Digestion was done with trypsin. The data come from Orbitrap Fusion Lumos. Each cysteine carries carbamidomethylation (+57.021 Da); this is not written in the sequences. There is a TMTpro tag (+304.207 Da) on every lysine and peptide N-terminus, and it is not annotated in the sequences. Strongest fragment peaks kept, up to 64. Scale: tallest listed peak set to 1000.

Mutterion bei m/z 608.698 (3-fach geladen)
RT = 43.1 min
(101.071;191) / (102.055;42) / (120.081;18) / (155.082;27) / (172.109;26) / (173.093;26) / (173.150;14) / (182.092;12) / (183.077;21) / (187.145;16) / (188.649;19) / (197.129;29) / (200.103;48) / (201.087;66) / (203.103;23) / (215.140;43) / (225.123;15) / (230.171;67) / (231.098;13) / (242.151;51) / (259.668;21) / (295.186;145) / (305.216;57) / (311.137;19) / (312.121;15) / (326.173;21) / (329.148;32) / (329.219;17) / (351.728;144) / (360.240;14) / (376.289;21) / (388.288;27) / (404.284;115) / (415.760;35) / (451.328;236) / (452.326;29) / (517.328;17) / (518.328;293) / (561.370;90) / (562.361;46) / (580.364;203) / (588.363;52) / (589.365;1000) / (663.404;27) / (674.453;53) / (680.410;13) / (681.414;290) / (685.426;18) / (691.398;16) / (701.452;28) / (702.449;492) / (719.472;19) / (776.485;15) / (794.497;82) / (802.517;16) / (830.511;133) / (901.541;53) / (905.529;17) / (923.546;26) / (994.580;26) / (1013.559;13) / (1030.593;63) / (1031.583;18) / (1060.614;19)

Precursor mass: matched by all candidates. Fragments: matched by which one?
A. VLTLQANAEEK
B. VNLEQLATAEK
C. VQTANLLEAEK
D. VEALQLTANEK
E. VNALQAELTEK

E
Matches (b and y ions) = 3 for A, 4 for B, 3 for C, 3 for D and 13 for E.

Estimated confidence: 0.99
Annotated peaks:
y(1)+ 451.328
y(2)+ 580.364
y(3)+ 681.414
y(4)+ 794.497
y(5)+ 923.546
y(6)+ 994.580
b(1)+ 404.284
b(2)+ 518.328
b(3)+ 589.365
b(4)+ 702.449
b(5)+ 830.511
b(6)+ 901.541
b(7)+ 1030.593
y(2)-H2O+ 562.361
y(3)-H2O+ 663.404
y(4)-H2O+ 776.485
y(5)-H2O+ 905.529
b(4)-NH3+ 685.426
b(7)-NH3+ 1013.559
a(1)+ 376.289
a(3)+ 561.370
a(4)+ 674.453
a(5)+ 802.517
int QA-CO 172.109
int AE-CO 173.093
int AE-H2O 183.077
int LT-CO 187.145
int LT-H2O 197.129
int QA 200.103
int AE 201.087
int TE-CO 203.103
int LT 215.140
int TE 231.098
int LQ 242.151
int QAE-H2O 311.137
int QAE 329.148
imm. Q 101.071
imm. E 102.055
intact tag 305.216